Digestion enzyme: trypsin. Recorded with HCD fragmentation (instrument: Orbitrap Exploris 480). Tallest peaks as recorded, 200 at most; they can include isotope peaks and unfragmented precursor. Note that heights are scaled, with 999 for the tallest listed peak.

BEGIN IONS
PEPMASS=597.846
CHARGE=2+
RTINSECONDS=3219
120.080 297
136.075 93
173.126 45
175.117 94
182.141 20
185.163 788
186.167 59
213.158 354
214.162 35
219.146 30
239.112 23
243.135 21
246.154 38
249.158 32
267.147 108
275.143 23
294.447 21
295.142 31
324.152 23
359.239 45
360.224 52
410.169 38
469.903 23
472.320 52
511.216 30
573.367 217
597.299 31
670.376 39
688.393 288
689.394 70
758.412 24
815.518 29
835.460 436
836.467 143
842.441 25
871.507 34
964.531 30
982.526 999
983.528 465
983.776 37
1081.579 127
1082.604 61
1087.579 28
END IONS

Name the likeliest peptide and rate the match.
IVFFDTLLAR (99%)

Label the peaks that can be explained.
120.080 (immonium F) | 175.117 (y1) | 185.163 (a2) | 186.167 (a2 13C) | 213.158 (b2) | 214.162 (b2 13C) | 246.154 (y2) | 267.147 (FF-CO internal) | 295.142 (FF internal) | 359.239 (y3) | 360.224 (b3) | 410.169 (FFD internal) | 472.320 (y4) | 511.216 (FFDT internal) | 573.367 (y5) | 670.376 (y6-H2O) | 688.393 (y6) | 689.394 (y6 13C) | 835.460 (y7) | 836.467 (y7 13C) | 982.526 (y8) | 983.528 (y8 13C)

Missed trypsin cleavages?
Zero missed sites.

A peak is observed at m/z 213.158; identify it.
At m/z 213.158: b2, corresponding to the first 2 residues (IV), charge 1+.

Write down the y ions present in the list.
y1, y2, y3, y4, y5, y6, y7 and y8.

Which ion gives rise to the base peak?
mz=982.526; ion=y8; description=the last 8 residues (FFDTLLAR), charge 1+